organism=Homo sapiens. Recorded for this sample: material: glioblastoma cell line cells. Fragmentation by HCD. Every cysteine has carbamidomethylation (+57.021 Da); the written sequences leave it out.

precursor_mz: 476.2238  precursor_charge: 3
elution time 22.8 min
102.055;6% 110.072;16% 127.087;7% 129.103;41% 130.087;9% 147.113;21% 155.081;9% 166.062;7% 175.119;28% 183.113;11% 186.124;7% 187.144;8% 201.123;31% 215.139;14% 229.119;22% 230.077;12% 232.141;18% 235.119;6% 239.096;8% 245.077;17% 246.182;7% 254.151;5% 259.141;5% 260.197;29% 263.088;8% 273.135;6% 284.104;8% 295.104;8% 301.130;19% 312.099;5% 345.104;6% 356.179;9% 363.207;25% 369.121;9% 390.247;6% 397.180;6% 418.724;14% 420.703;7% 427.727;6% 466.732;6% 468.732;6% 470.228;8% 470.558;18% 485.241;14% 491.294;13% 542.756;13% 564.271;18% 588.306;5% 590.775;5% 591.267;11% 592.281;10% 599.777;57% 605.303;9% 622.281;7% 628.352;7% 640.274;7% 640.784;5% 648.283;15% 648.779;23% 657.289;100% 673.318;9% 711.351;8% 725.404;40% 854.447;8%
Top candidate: IDNDDEPHTSKR
ID confidence: 0.99
Chemical formula: C57H91N19O24 | Precursor neutral mass: 1425.650 Da | Residues the ladder does not order: S10-K11
Labelled peaks: 175.119 y1 | 390.247 y3 | 491.294 y4 | 628.352 y5 | 725.404 y6 | 363.207 y6 2+ | 854.447 y7 | 427.727 y7 2+ | 485.241 y8 2+ | 542.756 y9 2+ | 599.777 y10 2+ | 657.289 y11 2+ | 229.119 b2 | 418.724 y7-H2O 2+ | 590.775 y10-H2O 2+ | 591.267 y10-NH3 2+ | 648.283 y11-H2O 2+ | 648.779 y11-NH3 2+ | 201.123 a2 | 230.077 DN internal | 235.119 PH internal | 245.077 DE internal | 345.104 DND internal | 102.055 imm E | 110.072 imm H